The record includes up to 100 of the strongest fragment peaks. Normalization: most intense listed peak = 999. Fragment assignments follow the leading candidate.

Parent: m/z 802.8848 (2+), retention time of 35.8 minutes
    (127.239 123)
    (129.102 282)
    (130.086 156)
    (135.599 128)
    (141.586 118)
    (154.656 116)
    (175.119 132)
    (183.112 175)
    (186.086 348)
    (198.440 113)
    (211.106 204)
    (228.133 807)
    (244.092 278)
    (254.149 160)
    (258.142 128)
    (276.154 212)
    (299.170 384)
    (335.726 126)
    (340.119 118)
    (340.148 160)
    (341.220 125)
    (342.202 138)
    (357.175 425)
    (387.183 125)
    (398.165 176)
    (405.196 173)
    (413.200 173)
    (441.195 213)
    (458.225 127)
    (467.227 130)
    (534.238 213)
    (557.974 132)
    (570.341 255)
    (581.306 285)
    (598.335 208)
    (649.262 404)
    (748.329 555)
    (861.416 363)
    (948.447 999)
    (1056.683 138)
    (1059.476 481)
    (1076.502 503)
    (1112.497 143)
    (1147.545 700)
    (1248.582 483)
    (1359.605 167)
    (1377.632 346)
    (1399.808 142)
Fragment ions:
276.154,y2
405.196,y3
534.238,y4
649.262,y5
748.329,y6
861.416,y7
948.447,y8
1076.502,y9
1147.545,y10
1248.582,y11
1377.632,y12
228.133,b2
357.175,b3
458.225,b4
129.102,y1-H2O
130.086,y1-NH3
258.142,y2-H2O
387.183,y3-H2O
1059.476,y9-NH3
211.106,b2-NH3
340.148,b3-NH3
441.195,b4-NH3
244.092,int(NE)
Sequence: LNETAQSLVDEEEK
Match confidence: 0.99
Next best: n/a
Mods: none | Precursor error: -1.7 ppm | Explained intensity: 66% | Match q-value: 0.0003 | Observed mass: 1603.755 Da | Residues whose order the peaks leave open: L1-N2, E13-K14

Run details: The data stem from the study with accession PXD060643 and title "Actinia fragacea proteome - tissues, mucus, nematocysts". The sample comes from Actinia fragacea. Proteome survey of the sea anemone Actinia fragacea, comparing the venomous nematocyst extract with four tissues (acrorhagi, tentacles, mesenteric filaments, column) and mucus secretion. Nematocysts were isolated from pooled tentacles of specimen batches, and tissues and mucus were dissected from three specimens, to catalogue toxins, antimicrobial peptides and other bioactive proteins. Proteins were proteolysed with trypsin. MS instrument: Q Exactive HF.